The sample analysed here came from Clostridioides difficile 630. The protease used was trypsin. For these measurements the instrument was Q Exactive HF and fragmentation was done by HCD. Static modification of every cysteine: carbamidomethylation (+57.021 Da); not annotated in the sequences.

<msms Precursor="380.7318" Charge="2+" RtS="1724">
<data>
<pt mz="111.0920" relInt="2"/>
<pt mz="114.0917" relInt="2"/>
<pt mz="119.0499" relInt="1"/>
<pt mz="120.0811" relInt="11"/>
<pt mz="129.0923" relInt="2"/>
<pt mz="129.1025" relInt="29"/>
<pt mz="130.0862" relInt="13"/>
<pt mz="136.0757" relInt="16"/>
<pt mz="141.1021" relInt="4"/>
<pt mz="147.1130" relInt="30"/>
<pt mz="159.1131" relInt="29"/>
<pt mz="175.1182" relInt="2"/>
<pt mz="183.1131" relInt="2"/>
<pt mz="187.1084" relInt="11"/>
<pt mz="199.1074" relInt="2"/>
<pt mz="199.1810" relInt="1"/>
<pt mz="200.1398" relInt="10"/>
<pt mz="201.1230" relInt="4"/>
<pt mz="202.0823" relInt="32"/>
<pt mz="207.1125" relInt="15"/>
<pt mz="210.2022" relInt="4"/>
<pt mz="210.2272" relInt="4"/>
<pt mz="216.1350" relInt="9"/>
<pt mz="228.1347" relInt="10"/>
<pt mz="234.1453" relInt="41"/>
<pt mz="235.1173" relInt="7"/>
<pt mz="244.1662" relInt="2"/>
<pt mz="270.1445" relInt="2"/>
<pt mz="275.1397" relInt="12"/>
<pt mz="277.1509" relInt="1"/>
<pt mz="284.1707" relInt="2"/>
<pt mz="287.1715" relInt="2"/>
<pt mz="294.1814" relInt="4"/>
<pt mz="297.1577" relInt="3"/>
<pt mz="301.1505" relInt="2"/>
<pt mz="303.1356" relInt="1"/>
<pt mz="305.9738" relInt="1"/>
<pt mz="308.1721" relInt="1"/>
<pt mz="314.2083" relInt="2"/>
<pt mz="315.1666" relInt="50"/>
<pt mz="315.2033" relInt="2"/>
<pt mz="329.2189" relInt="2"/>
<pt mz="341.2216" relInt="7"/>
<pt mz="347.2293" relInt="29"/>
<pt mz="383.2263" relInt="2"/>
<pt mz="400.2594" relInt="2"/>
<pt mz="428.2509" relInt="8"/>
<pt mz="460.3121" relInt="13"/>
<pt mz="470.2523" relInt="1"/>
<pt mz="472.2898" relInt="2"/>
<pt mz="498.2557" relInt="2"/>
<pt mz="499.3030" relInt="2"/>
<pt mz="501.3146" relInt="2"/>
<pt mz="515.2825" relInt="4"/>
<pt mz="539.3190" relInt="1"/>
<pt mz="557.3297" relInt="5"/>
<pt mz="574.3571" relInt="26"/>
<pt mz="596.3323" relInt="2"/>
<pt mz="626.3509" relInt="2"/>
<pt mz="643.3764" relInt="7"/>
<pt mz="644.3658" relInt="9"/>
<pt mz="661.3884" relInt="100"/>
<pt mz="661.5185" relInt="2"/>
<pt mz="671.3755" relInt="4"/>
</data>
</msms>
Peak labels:
mz,ion
147.1130,y1 +K
234.1453,y2 +S
347.2293,y3 +L
460.3121,y4 +L
574.3571,y5 +N
661.3884,y6 +S
187.1084,b2 +VS
301.1505,b3 +N
129.1025,y1-H2O
130.0862,y1-NH3
216.1350,y2-H2O
329.2189,y3-H2O
557.3297,y5-NH3
643.3764,y6-H2O
644.3658,y6-NH3
159.1131,a2
183.1131,internal LS-H2O
200.1398,internal NL-CO
201.1230,internal LS
202.0823,internal SN
228.1347,internal NL
297.1577,internal SNL-H2O
314.2083,internal LLS
315.1666,internal SNL
341.2216,internal NLL
428.2509,internal SNLL
Best hit: VSNLLSK (very strong)
Chemical formula: C33H61N9O11
Calculated mass: 759.4491 Da
Precursor mass error: -0.0 ppm
Share of listed intensity explained: 79%
Protein match: Nuclease SbcCD subunit C (sbcC, Q18AP3)
Observed mass: 759.449 Da
Stretches of unproven order: none